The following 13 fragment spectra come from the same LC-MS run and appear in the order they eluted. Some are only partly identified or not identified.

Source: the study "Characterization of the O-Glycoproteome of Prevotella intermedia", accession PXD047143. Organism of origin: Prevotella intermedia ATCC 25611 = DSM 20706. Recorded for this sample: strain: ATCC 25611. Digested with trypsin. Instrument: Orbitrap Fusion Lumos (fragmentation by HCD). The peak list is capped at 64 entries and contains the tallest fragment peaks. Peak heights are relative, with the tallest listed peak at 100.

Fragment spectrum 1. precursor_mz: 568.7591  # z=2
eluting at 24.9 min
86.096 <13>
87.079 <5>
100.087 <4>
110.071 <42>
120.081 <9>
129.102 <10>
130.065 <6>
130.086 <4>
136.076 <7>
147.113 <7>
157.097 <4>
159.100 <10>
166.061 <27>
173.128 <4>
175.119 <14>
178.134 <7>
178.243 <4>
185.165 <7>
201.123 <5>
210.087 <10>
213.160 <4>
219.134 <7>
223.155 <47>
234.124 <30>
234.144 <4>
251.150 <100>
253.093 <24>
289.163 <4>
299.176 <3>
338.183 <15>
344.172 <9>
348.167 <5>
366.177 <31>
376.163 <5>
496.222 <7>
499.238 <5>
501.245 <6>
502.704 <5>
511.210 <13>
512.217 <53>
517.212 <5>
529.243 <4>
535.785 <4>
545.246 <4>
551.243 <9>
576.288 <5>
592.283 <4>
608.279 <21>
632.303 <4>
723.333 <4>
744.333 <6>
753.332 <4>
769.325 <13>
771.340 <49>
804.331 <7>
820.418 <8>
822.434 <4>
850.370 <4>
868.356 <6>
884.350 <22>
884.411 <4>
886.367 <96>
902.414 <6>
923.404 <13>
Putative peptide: LHDYGASW[Dioxidation]R
Est. probability: 0.90
Also possible: n/a
Mods: dioxidation on W8; Theoretical neutral mass: 1135.5047 Da; Precursor mass error: -0.9 ppm; Share of listed intensity explained: 62%; Cleavages seen: 6 of 8
Peak labels: {"251.150": "b(2)", "886.367": "y(7)", "512.217": "y(8)²⁺", "771.340": "y(6)", "223.155": "a(2)", "110.071": "immonium H", "366.177": "b(3)", "253.093": "int(HD)", "608.279": "y(5)", "338.183": "a(3)", "175.119": "y(1)", "86.096": "immonium L/I", "136.076": "immonium Y", "868.356": "y(7)-H2O", "501.245": "a(4)", "744.333": "b(7)", "348.167": "b(3)-H2O", "376.163": "y(2)-NH3", "529.243": "b(4)", "753.332": "y(6)-H2O"}

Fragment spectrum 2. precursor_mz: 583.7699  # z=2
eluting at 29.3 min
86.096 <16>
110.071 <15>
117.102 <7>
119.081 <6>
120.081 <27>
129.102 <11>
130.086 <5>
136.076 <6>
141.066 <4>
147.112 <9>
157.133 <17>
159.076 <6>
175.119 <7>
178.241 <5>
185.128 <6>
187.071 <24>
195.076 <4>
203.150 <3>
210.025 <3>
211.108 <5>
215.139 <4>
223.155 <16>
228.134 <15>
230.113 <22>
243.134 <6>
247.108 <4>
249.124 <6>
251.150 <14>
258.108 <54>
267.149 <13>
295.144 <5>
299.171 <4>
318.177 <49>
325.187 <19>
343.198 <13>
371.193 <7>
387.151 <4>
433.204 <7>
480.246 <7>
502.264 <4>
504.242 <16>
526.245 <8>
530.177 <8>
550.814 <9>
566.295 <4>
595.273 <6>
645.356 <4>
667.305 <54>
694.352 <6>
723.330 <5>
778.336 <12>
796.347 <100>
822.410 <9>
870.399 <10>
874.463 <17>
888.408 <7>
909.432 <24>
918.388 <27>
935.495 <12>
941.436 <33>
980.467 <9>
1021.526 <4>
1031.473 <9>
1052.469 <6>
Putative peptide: ADAIEYADE[Methyl]R
Est. probability: 0.90
Also possible: n/a
Mods: methylation on E9; Theoretical neutral mass: 1165.5251 Da; Precursor mass error: +0.1 ppm; Share of listed intensity explained: 54%; Cleavages seen: 8 of 9
Peak labels: {"796.347": "y(6)", "667.305": "y(5)", "258.108": "b(3)", "318.177": "y(2)", "187.071": "b(2)", "909.432": "y(7)", "230.113": "a(3)", "157.133": "int(AI-CO)", "86.096": "immonium L/I", "504.242": "y(4)", "343.198": "a(4)", "778.336": "y(6)-H2O", "980.467": "y(8)", "433.204": "y(3)", "371.193": "b(4)", "175.119": "y(1)", "159.076": "a(2)", "185.128": "int(AI)", "136.076": "immonium Y", "243.134": "int(IE)", "215.139": "int(IE-CO)"}

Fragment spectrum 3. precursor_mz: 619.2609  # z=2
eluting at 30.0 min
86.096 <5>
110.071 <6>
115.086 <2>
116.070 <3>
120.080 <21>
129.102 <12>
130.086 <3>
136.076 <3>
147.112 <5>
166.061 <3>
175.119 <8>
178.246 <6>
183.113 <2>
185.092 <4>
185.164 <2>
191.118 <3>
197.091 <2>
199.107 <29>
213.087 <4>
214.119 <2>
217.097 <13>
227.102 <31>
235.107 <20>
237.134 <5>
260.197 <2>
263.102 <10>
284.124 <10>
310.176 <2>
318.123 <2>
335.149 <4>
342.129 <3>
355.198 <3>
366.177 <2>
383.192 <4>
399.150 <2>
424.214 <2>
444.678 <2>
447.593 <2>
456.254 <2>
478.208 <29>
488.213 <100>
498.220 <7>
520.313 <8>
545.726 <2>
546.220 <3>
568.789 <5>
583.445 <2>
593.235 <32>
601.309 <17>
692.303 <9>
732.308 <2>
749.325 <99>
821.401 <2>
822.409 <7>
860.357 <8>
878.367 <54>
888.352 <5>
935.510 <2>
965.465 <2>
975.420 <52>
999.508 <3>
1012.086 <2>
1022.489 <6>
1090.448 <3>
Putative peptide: FDPEGVDE[Methyl]C[Carbamidomethyl]R
Est. probability: 0.90
Also possible: n/a
Mods: methylation on E8 and carbamidomethylation on C9; Theoretical neutral mass: 1236.5081 Da; Precursor mass error: -0.7 ppm; Share of listed intensity explained: 78%; Cleavages seen: 9 of 9; Source protein: Isoleucine--tRNA ligase (ileS, A0AAD1BKA8)
Peak labels: {"488.213": "y(8)²⁺", "749.325": "y(6)", "878.367": "y(7)", "975.420": "y(8)", "593.235": "y(4)", "227.102": "int(PE)", "199.107": "int(PE-CO)", "478.208": "y(3)", "120.080": "immonium F", "235.107": "a(2)", "263.102": "b(2)", "284.124": "int(PEG)", "692.303": "y(5)", "175.119": "y(1)", "860.357": "y(7)-H2O", "498.220": "int(PEGVD)", "213.087": "int(DP)", "383.192": "int(PEGV)", "185.092": "int(DP-CO)", "335.149": "y(2)", "342.129": "int(DPE)", "1090.448": "y(9)", "546.220": "b(5)", "545.726": "y(9)²⁺", "318.123": "y(2)-NH3", "399.150": "int(DPEG)"}

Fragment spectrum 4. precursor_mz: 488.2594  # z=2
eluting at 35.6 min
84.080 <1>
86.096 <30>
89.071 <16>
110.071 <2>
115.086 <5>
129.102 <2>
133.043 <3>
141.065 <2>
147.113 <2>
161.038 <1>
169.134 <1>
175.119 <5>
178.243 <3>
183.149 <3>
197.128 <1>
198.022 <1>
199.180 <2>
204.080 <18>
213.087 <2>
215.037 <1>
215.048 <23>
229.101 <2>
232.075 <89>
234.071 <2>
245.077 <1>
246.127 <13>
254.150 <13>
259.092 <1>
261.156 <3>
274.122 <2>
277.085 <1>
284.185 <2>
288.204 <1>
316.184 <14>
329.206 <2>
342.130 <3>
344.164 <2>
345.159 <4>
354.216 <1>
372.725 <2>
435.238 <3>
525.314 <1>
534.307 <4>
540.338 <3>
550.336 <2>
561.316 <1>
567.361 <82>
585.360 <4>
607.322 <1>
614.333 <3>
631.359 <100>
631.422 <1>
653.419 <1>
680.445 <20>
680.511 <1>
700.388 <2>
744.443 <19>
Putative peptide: AC[Carbamidomethyl]IPVM[Oxidation]LR
Est. probability: 0.99
Also possible: n/a
Mods: carbamidomethylation on C2 and oxidation on M6; Theoretical neutral mass: 974.5041 Da; Precursor mass error: +0.1 ppm; Share of listed intensity explained: 79%; Cleavages seen: 6 of 7; Source protein: 3-oxoacyl-[acyl-carrier-protein] reductase (fabG, A0A0H5BA35)
Peak labels: {"631.359": "y(5)", "232.075": "b(2)", "567.361": "y(5)-CH4SO", "86.096": "immonium L/I", "680.445": "y(6)-CH4SO", "744.443": "y(6)", "204.080": "a(2)", "316.184": "y(5)²⁺", "246.127": "int(C[Carbamidomethyl]I-CO)", "175.119": "y(1)", "345.159": "b(3)", "534.307": "y(4)", "614.333": "y(5)-NH3", "133.043": "immonium C(cam)", "435.238": "y(3)", "344.164": "int(PVM[Oxidation])", "372.725": "y(6)²⁺", "284.185": "y(5)-CH4SO²⁺", "274.122": "int(C[Carbamidomethyl]I)", "288.204": "y(2)", "169.134": "int(PV-CO)", "197.128": "int(PV)"}

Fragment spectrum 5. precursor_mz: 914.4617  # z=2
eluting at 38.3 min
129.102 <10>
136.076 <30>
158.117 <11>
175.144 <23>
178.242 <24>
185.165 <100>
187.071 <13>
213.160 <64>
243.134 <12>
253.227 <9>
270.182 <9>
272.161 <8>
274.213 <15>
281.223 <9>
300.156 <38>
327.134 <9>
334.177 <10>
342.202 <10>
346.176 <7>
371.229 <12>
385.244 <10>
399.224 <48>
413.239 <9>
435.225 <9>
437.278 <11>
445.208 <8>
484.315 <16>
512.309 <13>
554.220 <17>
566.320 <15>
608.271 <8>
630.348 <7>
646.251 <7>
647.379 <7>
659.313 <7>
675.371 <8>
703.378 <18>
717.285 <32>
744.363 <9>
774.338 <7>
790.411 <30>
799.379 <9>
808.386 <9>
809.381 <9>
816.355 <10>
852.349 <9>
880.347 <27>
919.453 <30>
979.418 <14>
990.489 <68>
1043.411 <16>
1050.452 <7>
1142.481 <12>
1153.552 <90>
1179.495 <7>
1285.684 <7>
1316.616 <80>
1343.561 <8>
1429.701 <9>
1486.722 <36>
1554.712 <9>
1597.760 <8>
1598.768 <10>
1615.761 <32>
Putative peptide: none found

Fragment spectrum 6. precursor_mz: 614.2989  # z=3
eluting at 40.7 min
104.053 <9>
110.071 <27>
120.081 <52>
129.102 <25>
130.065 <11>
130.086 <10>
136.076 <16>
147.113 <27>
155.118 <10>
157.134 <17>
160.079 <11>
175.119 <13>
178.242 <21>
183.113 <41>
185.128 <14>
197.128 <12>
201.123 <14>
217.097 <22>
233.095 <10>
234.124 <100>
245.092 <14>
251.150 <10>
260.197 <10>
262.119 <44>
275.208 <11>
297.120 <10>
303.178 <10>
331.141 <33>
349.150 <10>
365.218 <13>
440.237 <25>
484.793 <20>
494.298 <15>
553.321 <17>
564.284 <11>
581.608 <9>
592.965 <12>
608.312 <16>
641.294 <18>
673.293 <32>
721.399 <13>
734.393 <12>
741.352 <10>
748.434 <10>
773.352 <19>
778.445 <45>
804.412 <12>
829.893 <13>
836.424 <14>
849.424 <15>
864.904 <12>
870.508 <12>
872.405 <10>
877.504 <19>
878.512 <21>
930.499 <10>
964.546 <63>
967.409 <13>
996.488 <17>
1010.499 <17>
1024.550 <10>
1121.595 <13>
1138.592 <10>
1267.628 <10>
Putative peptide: [Delta:H(2)C(2)]-VGLSLHDDFMM[Oxidation]LHQR
Est. probability: 0.50
Also possible: [Delta:H(2)C(2)]-VGLSLHDDFM[Oxidation]MLHQR (0.40)
Peak labels, assuming the first: {"120.081": "immonium F", "183.113": "b(2)", "673.293": "y(10)²⁺", "110.071": "immonium H", "440.237": "y(3)", "773.352": "y(12)²⁺", "641.294": "y(10)-CH4SO²⁺", "1010.499": "b(9)", "553.321": "y(4)", "365.218": "b(4)-H2O", "829.893": "y(13)²⁺", "175.119": "y(1)", "592.965": "parent-CH4SO³⁺", "303.178": "y(2)", "741.352": "y(12)-CH4SO²⁺", "155.118": "a(2)", "104.053": "immonium M"}

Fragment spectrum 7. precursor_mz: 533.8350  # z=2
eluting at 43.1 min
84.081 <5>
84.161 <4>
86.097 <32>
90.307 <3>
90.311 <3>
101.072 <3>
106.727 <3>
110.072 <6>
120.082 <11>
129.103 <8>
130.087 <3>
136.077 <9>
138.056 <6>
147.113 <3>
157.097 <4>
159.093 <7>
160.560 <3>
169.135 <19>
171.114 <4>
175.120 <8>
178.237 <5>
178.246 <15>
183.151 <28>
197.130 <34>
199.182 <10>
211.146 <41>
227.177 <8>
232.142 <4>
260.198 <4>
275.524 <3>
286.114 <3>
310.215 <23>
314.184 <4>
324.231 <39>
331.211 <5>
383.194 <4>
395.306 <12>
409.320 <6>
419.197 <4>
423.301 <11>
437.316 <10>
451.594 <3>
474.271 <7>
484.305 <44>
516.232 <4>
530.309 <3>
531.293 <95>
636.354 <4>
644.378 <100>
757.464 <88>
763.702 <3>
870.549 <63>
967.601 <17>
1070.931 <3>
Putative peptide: VPLLIGE[Methyl]VGR
Est. probability: 0.90
Also possible: n/a
Mods: methylation on E7; Theoretical neutral mass: 1065.6546 Da; Precursor mass error: +0.8 ppm; Share of listed intensity explained: 84%; Cleavages seen: 9 of 9
Peak labels: {"644.378": "y(6)", "531.293": "y(5)", "757.464": "y(7)", "870.549": "y(8)", "484.305": "y(9)²⁺", "211.146": "int(PL)", "324.231": "int(PLL)", "197.130": "b(2)", "86.097": "immonium L/I", "183.151": "int(PL-CO)", "310.215": "b(3)", "169.135": "a(2)", "967.601": "y(9)", "395.306": "a(4)", "423.301": "b(4)", "199.182": "int(LL-CO)", "437.316": "int(PLLI)", "175.120": "y(1)", "129.103": "int(VG-CO)", "227.177": "int(LL)", "474.271": "y(4)", "331.211": "y(3)", "232.142": "y(2)", "171.114": "int(IG)", "314.184": "y(3)-NH3", "157.097": "int(VG)"}

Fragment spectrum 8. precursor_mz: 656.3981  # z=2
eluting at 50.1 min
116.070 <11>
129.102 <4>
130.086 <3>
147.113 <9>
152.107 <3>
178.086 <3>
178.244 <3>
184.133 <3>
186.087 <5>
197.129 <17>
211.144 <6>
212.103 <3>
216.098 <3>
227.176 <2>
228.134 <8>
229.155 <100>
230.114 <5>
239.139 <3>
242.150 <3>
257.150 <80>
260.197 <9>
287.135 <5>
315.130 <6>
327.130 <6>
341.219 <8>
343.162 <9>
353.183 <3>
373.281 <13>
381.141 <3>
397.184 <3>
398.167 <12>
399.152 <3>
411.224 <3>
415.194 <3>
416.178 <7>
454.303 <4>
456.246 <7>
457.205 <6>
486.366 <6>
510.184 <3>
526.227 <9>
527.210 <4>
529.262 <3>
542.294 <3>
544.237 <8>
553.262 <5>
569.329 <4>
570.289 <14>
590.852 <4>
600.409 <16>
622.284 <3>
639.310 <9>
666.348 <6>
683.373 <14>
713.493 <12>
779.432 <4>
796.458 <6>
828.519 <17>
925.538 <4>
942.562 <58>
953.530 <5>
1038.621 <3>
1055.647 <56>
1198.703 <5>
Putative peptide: LE[Methyl]INDINILLK
Est. probability: 0.90
Also possible: n/a
Mods: methylation on E2; Theoretical neutral mass: 1310.7810 Da; Precursor mass error: +0.5 ppm; Share of listed intensity explained: 67%; Cleavages seen: 10 of 10
Peak labels: {"229.155": "a(2)", "257.150": "b(2)", "942.562": "y(8)", "1055.647": "y(9)", "828.519": "y(7)", "600.409": "y(5)", "373.281": "y(3)", "713.493": "y(6)", "343.162": "int(IND)", "147.113": "y(1)", "260.197": "y(2)", "228.134": "int(IN)", "341.219": "int(INI)", "456.246": "int(INDI)", "457.205": "int(NDIN)", "486.366": "y(4)", "1198.703": "y(10)", "454.303": "int(INIL)", "925.538": "y(8)-NH3", "129.102": "y(1)-H2O", "590.852": "y(10)-H2O²⁺", "1038.621": "y(9)-NH3", "239.139": "b(2)-H2O", "130.086": "y(1)-NH3", "227.176": "int(IL)"}

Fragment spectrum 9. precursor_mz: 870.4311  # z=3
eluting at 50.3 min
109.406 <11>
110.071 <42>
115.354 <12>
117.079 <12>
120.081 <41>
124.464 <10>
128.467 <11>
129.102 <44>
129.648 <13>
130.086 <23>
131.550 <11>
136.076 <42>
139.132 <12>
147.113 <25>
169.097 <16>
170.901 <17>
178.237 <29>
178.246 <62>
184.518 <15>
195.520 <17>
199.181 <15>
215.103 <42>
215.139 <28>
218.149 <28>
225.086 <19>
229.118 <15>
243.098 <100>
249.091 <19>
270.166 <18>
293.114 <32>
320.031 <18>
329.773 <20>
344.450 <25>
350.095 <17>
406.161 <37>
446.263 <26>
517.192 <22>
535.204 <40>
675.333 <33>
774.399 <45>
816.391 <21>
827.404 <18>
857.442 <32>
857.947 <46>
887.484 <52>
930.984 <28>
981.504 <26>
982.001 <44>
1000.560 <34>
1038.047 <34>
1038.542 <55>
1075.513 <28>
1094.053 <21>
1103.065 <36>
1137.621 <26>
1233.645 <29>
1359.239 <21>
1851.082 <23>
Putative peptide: [Acetyl]-AEYELTFADKFDHIIVNDDLAK
Est. probability: 0.85
Also possible: n/a
Mods: acetylation on the N-terminus; Theoretical neutral mass: 2608.2697 Da; Precursor mass error: +0.7 ppm; Share of listed intensity explained: 66%; Cleavages seen: 14 of 21; Source protein: Guanylate kinase (gmk, A0A2M8TNA7)
Peak labels: {"243.098": "b(2)", "1038.542": "y(18)²⁺ iso1", "887.484": "y(8)", "857.947": "y(15)²⁺ iso1", "774.399": "y(7)", "129.102": "y(1)-H2O", "982.001": "y(17)²⁺ iso1", "136.076": "immonium Y", "215.103": "a(2)", "110.071": "immonium H", "120.081": "immonium F", "535.204": "b(4)", "406.161": "b(3)", "1000.560": "y(9)", "1038.047": "y(18)²⁺", "675.333": "y(6)", "857.442": "y(15)²⁺", "293.114": "int(EY)", "218.149": "y(2)", "215.139": "int(LT)", "930.984": "y(16)²⁺", "446.263": "y(4)", "981.504": "y(17)²⁺", "1137.621": "y(10)", "147.113": "y(1)", "130.086": "y(1)-NH3", "517.192": "b(4)-H2O", "1094.053": "y(19)-NH3²⁺", "225.086": "b(2)-H2O", "229.118": "int(DL)"}

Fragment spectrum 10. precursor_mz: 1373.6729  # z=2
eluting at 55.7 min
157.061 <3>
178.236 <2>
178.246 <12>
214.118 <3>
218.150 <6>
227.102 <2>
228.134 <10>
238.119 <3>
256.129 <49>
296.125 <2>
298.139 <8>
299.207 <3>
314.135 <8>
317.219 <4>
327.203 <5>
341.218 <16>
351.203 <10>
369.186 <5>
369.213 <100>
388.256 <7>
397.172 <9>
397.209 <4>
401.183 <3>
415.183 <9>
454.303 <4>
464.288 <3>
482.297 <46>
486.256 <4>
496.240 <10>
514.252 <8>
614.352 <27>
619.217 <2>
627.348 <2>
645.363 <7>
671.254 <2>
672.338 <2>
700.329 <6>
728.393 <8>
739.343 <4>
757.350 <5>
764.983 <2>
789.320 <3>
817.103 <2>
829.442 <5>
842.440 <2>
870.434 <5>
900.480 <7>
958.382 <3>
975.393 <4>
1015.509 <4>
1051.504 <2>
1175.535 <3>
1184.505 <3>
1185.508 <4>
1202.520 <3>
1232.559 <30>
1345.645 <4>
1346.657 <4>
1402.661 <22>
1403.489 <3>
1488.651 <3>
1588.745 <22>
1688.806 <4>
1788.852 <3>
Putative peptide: [Acetyl]-GGVILYPTDTVWGIGC[Carbamidomethyl]DATNPEAVAK
Est. probability: 0.90
Also possible: n/a
Mods: acetylation on the N-terminus and carbamidomethylation on C16; Theoretical neutral mass: 2745.3320 Da; Precursor mass error: -0.3 ppm; Share of listed intensity explained: 81%; Cleavages seen: 19 of 25
Peak labels: {"369.213": "b(4)", "256.129": "b(3)", "482.297": "b(5)", "1232.559": "y(12)", "614.352": "y(6)", "1402.661": "y(14)", "1588.745": "y(15)", "341.218": "a(4)", "351.203": "b(4)-H2O", "228.134": "a(3)", "415.183": "int(PTDT)", "728.393": "y(7)", "298.139": "int(PEA)", "314.135": "int(PTD)", "514.252": "int(PTDTV)", "645.363": "b(6)", "388.256": "y(4)", "900.480": "y(9)", "700.329": "int(PTDTVW)", "218.150": "y(2)", "829.442": "y(8)", "1346.657": "y(13) iso1", "454.303": "a(5)", "1015.509": "y(10)", "1345.645": "y(13)", "397.209": "int(PEAV)", "317.219": "y(3)", "1175.535": "y(11)", "1788.852": "y(17)", "464.288": "b(5)-H2O", "157.061": "b(2)", "238.119": "b(3)-H2O", "299.207": "y(3)-H2O", "296.125": "int(PTD-H2O)", "227.102": "int(PE)", "1051.504": "y(20)²⁺", "627.348": "b(6)-H2O"}

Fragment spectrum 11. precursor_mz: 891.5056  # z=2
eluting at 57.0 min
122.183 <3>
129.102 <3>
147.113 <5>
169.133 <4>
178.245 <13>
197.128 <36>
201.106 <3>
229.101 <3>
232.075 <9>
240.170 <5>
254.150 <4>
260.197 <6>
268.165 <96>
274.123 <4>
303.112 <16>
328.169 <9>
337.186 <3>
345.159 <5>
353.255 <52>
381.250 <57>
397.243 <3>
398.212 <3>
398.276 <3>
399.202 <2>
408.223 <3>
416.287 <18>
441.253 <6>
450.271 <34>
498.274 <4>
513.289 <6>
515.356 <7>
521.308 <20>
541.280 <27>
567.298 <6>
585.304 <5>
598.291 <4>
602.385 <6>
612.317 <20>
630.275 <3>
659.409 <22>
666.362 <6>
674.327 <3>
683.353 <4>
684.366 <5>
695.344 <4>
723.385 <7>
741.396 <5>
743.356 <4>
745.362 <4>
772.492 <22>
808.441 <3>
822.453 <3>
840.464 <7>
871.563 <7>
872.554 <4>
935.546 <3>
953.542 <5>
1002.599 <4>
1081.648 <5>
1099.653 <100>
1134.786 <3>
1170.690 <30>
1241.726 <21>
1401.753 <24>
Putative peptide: [Delta:H(2)C(2)]-LGAIC[Carbamidomethyl]AAPMVLGSVGVLK
Est. probability: 0.90
Also possible: n/a
Mods: an acetaldehyde adduct on the N-terminus and carbamidomethylation on C5; Theoretical neutral mass: 1780.9943 Da; Precursor mass error: +1.3 ppm; Share of listed intensity explained: 80%; Cleavages seen: 15 of 17
Peak labels: {"1099.653": "y(11)", "268.165": "b(3)", "381.250": "b(4)", "353.255": "a(4)", "197.128": "b(2)", "1170.690": "y(12)", "541.280": "b(5)", "1401.753": "y(14)", "659.409": "y(7)", "772.492": "y(8)", "1241.726": "y(13)", "612.317": "b(6)", "416.287": "y(4)", "303.112": "int(C[Carbamidomethyl]AA)", "328.169": "int(PMV)", "232.075": "int(C[Carbamidomethyl]A)", "871.563": "y(9)", "515.356": "y(5)", "441.253": "int(PMVL)", "602.385": "y(6)", "260.197": "y(2)", "345.159": "int(AIC[Carbamidomethyl])", "240.170": "a(3)", "147.113": "y(1)", "585.304": "int(PMVLGS)", "1081.648": "y(11)-H2O", "683.353": "b(7)", "498.274": "int(PMVLG)", "169.133": "a(2)", "274.123": "int(IC[Carbamidomethyl])", "1002.599": "y(10)", "229.101": "int(PM)", "129.102": "y(1)-H2O", "398.276": "y(4)-H2O", "201.106": "int(PM-CO)", "399.202": "int(APMV)"}

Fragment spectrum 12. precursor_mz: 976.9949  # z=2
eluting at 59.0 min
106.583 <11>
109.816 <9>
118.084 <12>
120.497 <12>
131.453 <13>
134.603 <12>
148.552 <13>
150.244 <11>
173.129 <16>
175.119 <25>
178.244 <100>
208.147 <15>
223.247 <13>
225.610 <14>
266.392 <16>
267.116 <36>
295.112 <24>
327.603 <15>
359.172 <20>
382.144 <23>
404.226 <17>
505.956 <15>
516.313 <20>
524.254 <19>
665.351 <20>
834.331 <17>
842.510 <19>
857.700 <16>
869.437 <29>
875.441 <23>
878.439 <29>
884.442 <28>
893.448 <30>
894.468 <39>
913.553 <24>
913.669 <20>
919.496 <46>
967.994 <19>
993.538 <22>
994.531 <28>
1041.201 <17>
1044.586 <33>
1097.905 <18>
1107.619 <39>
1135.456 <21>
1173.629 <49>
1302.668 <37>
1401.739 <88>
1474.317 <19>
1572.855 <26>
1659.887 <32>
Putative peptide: M[Oxidation]FSGIVEEMAQVIAIE[Methyl]R
Est. probability: 0.80
Also possible: n/a
Peak labels: {"1401.739": "y(12)", "1173.629": "y(10)", "894.468": "y(16)-H2O²⁺", "1302.668": "y(11)", "267.116": "a(2)", "1044.586": "y(9)", "175.119": "y(1)", "295.112": "b(2)", "913.553": "y(8)", "382.144": "b(3)", "842.510": "y(7)", "967.994": "parent-H2O²⁺"}

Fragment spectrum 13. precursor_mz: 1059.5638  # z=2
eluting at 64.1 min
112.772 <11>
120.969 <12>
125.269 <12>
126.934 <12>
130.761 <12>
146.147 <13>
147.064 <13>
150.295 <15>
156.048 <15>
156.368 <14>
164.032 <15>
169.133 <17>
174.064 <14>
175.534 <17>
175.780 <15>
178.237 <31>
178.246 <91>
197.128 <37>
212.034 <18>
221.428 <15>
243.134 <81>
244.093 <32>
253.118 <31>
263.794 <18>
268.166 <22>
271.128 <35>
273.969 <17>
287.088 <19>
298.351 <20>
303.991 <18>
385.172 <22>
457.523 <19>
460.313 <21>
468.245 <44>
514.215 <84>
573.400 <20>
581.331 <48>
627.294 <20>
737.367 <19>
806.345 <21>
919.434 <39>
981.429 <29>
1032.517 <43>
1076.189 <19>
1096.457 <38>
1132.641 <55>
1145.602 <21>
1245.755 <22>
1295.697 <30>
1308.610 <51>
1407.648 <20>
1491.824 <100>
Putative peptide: [Acetyl]-DIEGGLPVYGTC[Carbamidomethyl]AGLILLSK
Est. probability: 0.35
Also possible: n/a
Peak labels: {"1491.824": "y(14)", "514.215": "b(5)", "243.134": "a(2)", "1132.641": "y(11)", "271.128": "b(2)", "244.093": "int(EGG)", "253.118": "b(2)-H2O", "1295.697": "y(12)", "268.166": "int(GLP)", "460.313": "y(4)", "627.294": "b(6)", "573.400": "y(5)"}